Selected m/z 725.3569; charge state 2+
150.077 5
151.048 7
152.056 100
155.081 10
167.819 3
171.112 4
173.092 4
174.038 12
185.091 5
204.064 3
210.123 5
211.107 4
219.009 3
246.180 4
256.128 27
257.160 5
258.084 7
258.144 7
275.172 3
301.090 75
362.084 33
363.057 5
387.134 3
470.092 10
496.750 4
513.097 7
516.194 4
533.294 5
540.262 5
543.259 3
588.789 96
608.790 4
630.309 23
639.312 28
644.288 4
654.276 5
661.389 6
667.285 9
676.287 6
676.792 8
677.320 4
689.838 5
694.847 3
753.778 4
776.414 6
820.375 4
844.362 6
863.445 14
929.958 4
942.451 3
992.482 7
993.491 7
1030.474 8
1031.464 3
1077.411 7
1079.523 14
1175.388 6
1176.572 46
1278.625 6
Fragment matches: 246.180 (y2 +VK), 533.294 (y5 +AES), 661.389 (y6 +K), 776.414 (y7 +D), 863.445 (y8 +S), 992.482 (y9 +E), 496.750 (y9++), 1079.523 (y10 +S), 540.262 (y10++), 1176.572 (y11 +P), 588.789 (y11++), 639.312 (y12++ +T), 689.838 (y13++ +T), 173.092 (b2 +AT), 630.309 (y12-H2O++), 155.081 (b2-H2O), 256.128 (b3-H2O), 185.091 (internal-PS), 516.194 (internal-PSESD), 644.288 (internal-PSESDK), 993.491 (y9 13C)
Proposed sequence: ATTPSESDKAESVK (99%)
Formula: C59H100N16O26 | Mass error: -0.2 ppm | Share of listed intensity explained: 45% | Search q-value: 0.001 | Protein match: Neurofilament protein (NF220, Q25388)

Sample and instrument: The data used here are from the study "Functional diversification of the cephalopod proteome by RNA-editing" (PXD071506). Species listed for the study: Homo sapiens and Doryteuthis pealeii. enzyme=trypsin. Instrument: Orbitrap Exploris 480 (fragmentation by HCD).